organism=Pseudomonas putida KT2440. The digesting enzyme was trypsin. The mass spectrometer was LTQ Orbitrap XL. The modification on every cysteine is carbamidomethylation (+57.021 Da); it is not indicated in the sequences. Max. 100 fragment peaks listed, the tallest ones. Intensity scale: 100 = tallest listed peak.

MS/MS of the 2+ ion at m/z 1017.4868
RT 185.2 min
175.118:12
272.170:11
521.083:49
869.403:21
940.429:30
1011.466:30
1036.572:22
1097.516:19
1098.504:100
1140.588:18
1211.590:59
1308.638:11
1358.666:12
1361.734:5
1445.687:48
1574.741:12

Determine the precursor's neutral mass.
Neutral mass = 2 × (m/z − 1.00728) = 2032.959 Da.

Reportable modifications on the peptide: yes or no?
Yes, the following: deamidation on Q15.

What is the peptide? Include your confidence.
ASLSTESFISAASFQ(+0.98)ETTR
Assignment confidence: probable, 90%

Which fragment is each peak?
175.118  y1
869.403  y7
940.429  y8
1011.466  y9
1098.504  y10
1211.590  y11
1358.666  y12
1445.687  y13
1574.741  y14

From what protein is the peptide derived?
DNA-directed RNA polymerase subunit beta' (rpoC, Q88QP1), residues 1312 to 1330.

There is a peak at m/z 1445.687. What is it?
It is y13 at m/z 1445.687: the last 13 residues (SFISAASFQETTR), charge 1+.